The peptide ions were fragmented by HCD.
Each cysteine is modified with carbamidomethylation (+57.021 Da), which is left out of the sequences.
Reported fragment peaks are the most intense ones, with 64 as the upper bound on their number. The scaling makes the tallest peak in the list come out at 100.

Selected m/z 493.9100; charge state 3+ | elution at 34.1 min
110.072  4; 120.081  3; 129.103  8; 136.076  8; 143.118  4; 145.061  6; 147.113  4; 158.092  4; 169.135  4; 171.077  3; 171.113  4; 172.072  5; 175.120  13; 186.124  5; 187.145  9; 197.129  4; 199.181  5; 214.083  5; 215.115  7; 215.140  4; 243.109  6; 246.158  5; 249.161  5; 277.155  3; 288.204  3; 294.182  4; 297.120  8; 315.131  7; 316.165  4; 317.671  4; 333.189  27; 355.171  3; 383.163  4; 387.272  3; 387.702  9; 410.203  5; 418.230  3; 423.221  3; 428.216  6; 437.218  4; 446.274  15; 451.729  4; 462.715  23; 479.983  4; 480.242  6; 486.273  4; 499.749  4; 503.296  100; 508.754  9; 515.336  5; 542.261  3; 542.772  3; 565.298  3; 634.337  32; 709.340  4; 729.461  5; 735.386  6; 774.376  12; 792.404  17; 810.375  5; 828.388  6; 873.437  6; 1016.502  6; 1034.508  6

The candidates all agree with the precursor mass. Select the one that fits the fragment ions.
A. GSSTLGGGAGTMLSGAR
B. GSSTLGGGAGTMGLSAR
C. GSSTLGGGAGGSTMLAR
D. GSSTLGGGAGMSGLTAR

Candidate B: GSSTLGGGAGTMGLSAR. Number of matched b and y ions: 9 for A, 11 for B, 6 for C and 6 for D.

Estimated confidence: good, 90%
Fragment annotation: 503.296 y5; 634.337 y6; 333.189 y3; 792.404 y8; 446.274 y4; 175.120 y1; 387.702 y8-H2O(2+); 187.145 internal TL-CO; 508.754 y12-H2O(2+); 315.131 b4-H2O; 828.388 b11-H2O; 735.386 y7; 243.109 internal GGGA; 145.061 b2; 428.216 b5-H2O; 1034.508 y12; 480.242 y11-H2O(2+); 1016.502 y12-H2O; 172.072 internal GGG; 214.083 b3-H2O; 246.158 y2; 451.729 y10-H2O(2+); 171.113 internal LG; 143.118 internal LG-CO; 317.671 y6(2+); 197.129 internal TL-H2O; 486.273 y5-NH3; 215.140 internal TL; 316.165 y3-NH3; 158.092 y1-NH3; 423.221 y9-H2O(2+); 565.298 y13-H2O(2+); 542.261 b7-H2O